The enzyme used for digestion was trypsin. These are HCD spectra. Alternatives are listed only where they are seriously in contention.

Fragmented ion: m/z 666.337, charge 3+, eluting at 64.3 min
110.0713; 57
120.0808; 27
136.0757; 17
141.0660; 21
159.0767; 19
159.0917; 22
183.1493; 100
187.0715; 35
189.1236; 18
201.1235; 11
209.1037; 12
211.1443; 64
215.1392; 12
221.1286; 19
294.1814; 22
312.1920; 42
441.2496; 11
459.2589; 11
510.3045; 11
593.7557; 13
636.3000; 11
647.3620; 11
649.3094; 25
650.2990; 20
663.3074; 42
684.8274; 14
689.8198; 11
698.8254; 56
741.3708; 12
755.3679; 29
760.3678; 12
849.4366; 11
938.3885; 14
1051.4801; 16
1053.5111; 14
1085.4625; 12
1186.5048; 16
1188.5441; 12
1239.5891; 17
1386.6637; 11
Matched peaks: 189.1236 -> y2; 510.3045 -> y5; 647.3620 -> y6; 1053.5111 -> y9; 1239.5891 -> y10; 1386.6637 -> y11; 187.0715 -> b2; 684.8274 -> y11-18(2+); 159.0767 -> a2; 294.1814 -> internal PLT-18; 312.1920 -> internal PLT; 459.2589 -> internal PLTF; 760.3678 -> internal PLTFWD; 110.0713 -> immonium H; 120.0808 -> immonium F; 136.0757 -> immonium Y; 159.0917 -> immonium W
Match: ADIPLTFWDYQHHALVA
Certainty: almost certain
Modifications: none
Elemental formula: C95H133N23O25
Calculated monoisotopic mass: 1995.9843 Da
Backbone bonds with an ion: 7 of 16
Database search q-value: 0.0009
Cleavage: one end was not made by the enzyme
Order not fixed by the main ion series: A1-D2, I3-T6, D9-Q11, H13-L15, V16-A17